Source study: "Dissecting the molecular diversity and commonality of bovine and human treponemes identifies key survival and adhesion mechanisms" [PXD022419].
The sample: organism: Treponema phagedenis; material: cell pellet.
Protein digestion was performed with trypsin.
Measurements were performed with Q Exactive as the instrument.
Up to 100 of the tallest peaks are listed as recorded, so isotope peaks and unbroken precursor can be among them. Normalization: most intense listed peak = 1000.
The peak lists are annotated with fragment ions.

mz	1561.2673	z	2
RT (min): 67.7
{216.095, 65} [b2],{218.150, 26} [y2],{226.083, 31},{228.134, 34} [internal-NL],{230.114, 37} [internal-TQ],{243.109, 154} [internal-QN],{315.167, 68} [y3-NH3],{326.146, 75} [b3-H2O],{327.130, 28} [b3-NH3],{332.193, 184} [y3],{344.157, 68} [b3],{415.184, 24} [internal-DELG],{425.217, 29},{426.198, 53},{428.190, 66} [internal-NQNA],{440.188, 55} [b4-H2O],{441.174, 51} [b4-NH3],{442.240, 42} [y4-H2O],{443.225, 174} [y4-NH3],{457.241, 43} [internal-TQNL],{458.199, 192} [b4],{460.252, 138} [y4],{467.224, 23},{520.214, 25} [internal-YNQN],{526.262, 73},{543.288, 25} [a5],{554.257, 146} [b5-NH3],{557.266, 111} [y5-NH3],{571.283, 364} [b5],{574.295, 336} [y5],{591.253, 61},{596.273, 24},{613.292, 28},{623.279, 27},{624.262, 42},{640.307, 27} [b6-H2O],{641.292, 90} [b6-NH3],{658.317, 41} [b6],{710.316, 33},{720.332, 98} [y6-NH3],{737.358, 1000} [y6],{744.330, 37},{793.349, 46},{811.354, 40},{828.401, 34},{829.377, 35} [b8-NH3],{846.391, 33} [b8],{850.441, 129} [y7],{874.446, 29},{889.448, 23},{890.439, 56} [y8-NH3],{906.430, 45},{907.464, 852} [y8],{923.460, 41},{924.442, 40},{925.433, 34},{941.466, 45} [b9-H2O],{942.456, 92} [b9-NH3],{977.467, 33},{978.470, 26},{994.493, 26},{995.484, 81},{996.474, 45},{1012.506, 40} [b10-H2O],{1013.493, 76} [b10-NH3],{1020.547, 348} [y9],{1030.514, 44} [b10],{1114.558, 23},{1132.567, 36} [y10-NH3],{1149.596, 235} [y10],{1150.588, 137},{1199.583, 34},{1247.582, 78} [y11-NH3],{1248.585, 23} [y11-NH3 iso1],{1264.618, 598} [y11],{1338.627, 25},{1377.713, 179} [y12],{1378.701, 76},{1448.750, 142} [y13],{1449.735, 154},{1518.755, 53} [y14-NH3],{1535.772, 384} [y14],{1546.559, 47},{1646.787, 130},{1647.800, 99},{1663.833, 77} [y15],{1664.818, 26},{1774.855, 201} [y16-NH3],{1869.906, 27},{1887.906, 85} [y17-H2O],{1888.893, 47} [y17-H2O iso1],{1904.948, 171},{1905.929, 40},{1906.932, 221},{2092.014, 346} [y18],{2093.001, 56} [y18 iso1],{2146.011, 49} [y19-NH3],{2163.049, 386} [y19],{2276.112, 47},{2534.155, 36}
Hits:
* NTQNLSSTLAWNQQSAIDELGIYNQNAK 0.99
Formula: C133H209N39O48
Theoretical neutral mass: 3120.5112 Da
Precursor error: +2.8 ppm
Explained intensity: 79%
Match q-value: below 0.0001
From protein: S46 family peptidase (FUT82_12200, A0A0B7GRI3)
Residues: 405-432
Measured neutral mass: 3120.520 Da
Order taken from the database: N1-T2, S7-T8, W11-Q13, A27-K28